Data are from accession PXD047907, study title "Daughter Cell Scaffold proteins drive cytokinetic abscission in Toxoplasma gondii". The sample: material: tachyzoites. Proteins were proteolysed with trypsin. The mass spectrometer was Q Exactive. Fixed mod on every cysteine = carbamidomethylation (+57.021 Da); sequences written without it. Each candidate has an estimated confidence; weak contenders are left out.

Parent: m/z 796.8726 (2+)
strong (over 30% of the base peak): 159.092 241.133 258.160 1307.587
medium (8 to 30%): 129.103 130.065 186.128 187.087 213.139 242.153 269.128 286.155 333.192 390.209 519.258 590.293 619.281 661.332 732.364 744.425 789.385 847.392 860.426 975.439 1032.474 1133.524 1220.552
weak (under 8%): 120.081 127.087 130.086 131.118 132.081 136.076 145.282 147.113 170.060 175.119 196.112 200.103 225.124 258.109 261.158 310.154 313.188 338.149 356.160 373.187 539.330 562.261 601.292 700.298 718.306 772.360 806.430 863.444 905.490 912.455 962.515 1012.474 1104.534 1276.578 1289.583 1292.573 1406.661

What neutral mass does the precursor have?
A neutral mass of 1591.731 Da follows from (m/z − 1.00728) × 2.

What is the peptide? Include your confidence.
WVSSTGDAQAAGEWK (99%)

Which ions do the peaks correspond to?
  147.113 y1
  333.192 y2
  519.258 y4
  590.293 y5
  661.332 y6
  789.385 y7
  860.426 y8
  1032.474 y10
  1133.524 y11
  1220.552 y12
  1307.587 y13
  1406.661 y14
  286.155 b2
  373.187 b3
  129.103 y1-18
  130.086 y1-17
  772.360 y7-17
  1289.583 y13-18
  258.160 a2
  200.103 int(AQ)
  258.109 int(AGE)
  159.092 immonium W

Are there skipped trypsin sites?
No site was missed.